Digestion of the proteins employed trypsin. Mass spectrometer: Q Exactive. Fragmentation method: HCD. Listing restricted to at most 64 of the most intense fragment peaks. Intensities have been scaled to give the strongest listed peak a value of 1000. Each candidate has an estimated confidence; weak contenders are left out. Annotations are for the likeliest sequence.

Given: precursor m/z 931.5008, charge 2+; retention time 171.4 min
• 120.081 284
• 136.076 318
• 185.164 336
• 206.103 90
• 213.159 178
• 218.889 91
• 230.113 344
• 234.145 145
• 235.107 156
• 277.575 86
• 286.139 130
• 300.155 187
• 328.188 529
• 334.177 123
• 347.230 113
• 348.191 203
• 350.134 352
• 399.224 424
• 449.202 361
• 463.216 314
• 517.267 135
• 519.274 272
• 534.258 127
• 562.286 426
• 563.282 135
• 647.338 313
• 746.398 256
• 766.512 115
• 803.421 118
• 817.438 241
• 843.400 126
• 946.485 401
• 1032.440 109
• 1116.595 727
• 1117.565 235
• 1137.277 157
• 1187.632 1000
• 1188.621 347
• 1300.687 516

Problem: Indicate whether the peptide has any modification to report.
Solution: None to report.

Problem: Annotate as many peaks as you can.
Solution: 234.15 is y2, 347.23 is y3, 519.27 is y5, 647.34 is y6, 817.44 is y8, 946.49 is y9, 1187.63 is y12, 1300.69 is y13, 213.16 is b2, 328.19 is b3, 399.22 is b4, 562.29 is b5, 746.40 is b7, 803.42 is b8, 1116.60 is b11, 185.16 is a2, 235.11 is int AY, 286.14 is int GDL, 300.16 is int IDA, 348.19 is int AYI, 350.13 is int DAY, 463.22 is int IDAY, 136.08 is imm. Y

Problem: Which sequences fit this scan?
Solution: VIDAYIAGLEAVQGDLSK
How sure: confident

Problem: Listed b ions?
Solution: b2, b3, b4, b5, b7, b8 and b11.